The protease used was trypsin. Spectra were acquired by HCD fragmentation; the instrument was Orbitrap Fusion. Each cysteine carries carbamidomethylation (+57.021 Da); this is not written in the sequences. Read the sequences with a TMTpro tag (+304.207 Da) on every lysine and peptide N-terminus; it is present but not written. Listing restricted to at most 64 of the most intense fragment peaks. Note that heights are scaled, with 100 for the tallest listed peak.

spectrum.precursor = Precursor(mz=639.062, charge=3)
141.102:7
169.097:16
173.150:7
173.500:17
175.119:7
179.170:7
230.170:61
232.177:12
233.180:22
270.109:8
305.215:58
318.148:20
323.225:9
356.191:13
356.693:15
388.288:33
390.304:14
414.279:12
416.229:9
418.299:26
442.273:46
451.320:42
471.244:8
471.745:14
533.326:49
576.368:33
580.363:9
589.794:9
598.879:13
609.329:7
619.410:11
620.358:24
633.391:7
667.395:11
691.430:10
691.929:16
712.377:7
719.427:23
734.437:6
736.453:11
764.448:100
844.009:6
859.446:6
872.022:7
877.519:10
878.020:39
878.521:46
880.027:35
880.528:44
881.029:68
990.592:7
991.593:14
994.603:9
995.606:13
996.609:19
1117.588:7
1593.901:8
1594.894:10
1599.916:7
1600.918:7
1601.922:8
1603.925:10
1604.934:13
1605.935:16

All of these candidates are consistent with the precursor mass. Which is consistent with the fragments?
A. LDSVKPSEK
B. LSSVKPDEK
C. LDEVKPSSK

Chosen: A (LDSVKPSEK).

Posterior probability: 99%
Ions assigned:
451.320,y1
580.363,y2
667.395,y3
764.448,y4
598.879,y5^2+
691.929,y7^2+
418.299,b1
533.326,b2
620.358,b3
719.427,b4
576.368,b5^2+
390.304,a1
691.430,a4
633.391,parent-NH3^3+
619.410,SVK internal
734.437,DSVK internal
305.215,cleaved tag